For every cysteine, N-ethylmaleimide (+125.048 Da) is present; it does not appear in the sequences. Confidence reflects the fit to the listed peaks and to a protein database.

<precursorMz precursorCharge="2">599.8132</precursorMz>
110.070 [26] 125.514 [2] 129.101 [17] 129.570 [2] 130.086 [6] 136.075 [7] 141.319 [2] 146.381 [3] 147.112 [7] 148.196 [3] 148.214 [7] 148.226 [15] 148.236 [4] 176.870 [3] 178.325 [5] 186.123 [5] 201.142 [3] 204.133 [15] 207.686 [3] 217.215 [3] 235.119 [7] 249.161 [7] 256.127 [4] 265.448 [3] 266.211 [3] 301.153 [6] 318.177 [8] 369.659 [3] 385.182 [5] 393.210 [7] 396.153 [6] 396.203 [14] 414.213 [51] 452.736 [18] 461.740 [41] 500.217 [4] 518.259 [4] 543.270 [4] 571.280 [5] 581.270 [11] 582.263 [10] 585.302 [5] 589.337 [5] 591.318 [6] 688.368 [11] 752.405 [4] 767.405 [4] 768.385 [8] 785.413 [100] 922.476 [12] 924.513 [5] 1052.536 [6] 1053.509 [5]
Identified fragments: 147.112 [y1 +K]; 318.177 [y3 +GN]; 518.259 [y5 +AE]; 688.368 [y7 +GL]; 785.413 [y8 +P]; 393.210 [y8^2+]; 922.476 [y9 +H]; 461.740 [y9^2+]; 543.270 [y10^2+ +Y]; 414.213 [b3 +LYH]; 752.405 [b7]; 129.101 [y1-H2O]; 130.086 [y1-NH3]; 301.153 [y3-NH3]; 767.405 [y8-H2O]; 768.385 [y8-NH3]; 452.736 [y9-H2O^2+]; 396.203 [b3-H2O]; 249.161 [a2]; 235.119 [int HP]; 110.070 [imm H]; 136.075 [imm Y]
Candidate peptides: {"LYHPGLAEGNK": "98%"}
Modified residues: none | Formula: C54H83N15O16 | Calculated mass: 1197.6142 Da | Mass error: -2.0 ppm | Share of listed intensity explained: 70% | Bonds covered: 8 of 10 | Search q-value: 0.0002 | Precursor neutral mass: 1197.612 Da | Residues whose order the peaks leave open: G5-L6, G9-N10

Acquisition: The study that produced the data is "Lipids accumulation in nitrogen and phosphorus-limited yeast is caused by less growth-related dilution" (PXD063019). The study covers Yarrowia lipolytica and Rhodotorula toruloides. Peptides were produced with trypsin as the protease. Fragment ions were generated by HCD.